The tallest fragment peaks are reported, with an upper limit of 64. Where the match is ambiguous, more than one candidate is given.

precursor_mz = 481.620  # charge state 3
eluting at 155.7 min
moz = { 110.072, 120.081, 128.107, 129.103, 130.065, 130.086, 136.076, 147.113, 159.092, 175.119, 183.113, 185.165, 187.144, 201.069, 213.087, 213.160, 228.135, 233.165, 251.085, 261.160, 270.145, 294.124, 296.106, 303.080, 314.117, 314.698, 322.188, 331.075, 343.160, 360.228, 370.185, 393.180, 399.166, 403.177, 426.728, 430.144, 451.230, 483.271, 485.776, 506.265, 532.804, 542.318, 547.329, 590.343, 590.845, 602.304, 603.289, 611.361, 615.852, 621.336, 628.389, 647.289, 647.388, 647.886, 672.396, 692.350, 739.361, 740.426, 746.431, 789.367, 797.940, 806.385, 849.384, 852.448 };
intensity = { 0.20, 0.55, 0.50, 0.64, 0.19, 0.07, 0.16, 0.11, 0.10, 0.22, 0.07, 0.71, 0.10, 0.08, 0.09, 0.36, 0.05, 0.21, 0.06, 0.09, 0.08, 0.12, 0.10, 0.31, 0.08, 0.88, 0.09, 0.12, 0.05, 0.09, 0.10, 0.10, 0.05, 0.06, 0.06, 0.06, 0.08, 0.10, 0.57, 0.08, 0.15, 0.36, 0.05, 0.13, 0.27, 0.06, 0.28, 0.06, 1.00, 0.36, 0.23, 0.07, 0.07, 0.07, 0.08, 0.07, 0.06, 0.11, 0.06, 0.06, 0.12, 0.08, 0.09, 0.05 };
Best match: VIFLGGIDPSLRR
Assignment confidence: almost certain
Matched intensity: 48% | Protein: LD02690p (Dmel\CG8155, Q5BI03) | Taxon: Drosophila melanogaster | Residues whose order the peaks leave open: G5-D8, P9-R12
Peak assignments: 120.081 -> imm(F), 175.119 -> y1, 185.165 -> a2, 213.087 -> DP internal, 213.160 -> b2, 228.135 -> LGG internal, 233.165 -> IF-CO internal, 261.160 -> IF internal, 314.698 -> y5++, 343.160 -> GGID internal, 360.228 -> b3, 485.776 -> y9++, 542.318 -> y10++, 611.361 -> y5-NH3, 615.852 -> y11++, 628.389 -> y5, 672.396 -> y12++

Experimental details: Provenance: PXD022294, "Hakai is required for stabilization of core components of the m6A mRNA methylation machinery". Sample source (organism): Drosophila melanogaster. The sample: strain: S2R+; material: cells; genotype: control knockdown (lacZ dsRNA). Protein cleavage by trypsin. Measured on Q Exactive Plus (HCD).